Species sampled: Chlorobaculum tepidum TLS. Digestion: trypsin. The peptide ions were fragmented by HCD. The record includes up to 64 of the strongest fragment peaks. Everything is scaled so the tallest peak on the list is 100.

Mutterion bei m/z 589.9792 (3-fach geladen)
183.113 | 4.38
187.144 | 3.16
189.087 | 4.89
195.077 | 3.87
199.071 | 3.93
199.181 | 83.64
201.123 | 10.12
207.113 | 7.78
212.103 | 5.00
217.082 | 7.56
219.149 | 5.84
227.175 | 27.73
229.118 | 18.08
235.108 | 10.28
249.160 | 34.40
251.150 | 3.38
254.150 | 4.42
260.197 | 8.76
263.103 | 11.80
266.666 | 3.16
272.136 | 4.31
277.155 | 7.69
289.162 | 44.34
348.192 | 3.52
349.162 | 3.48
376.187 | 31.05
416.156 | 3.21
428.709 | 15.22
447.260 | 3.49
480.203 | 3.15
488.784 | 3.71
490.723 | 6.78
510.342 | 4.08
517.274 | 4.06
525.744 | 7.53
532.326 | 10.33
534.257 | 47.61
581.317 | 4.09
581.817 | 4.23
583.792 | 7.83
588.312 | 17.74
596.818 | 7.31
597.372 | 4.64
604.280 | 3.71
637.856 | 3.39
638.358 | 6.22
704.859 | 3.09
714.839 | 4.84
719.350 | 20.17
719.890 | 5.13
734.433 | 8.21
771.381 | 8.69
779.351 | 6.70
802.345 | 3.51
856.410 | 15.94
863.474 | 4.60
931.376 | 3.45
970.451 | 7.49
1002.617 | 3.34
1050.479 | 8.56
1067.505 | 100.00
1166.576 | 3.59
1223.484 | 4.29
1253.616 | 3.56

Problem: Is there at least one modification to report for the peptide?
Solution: No.

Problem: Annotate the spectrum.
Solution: y_2 +NR (289.162); y_4 +LD (517.274); y_5 +A (588.312); y_6 +M (719.350); y_7 +H (856.410); y_7++ (428.709); y_8 +N (970.451); y_9 +P (1067.505); y_9++ (534.257); y_10 +V (1166.576); y_10++ (583.792); y_12++ +DF (714.839); y_13++ +L (771.381); b_2 +LI (227.175); y_2-NH3 (272.136); y_9-NH3 (1050.479); y_9-NH3++ (525.744); a_2 (199.181); int LD-CO (201.123); int PN (212.103); int LD (229.118); int DF-CO (235.108); int DF (263.103); int PNH (349.162); int LDF (376.187); int PNHM (480.203)

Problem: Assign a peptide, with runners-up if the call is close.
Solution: LILDFVPNHMALDNR, 99%
Likely interfering peptide: LYATVYHDDEESFKLWQSETDIEHSHILK (6+), giving y_2 (260.197); b_2 (277.155); b_3 (348.192); y_4 (510.342); y_5 (597.372); y_6 (734.433); y_7 (863.474)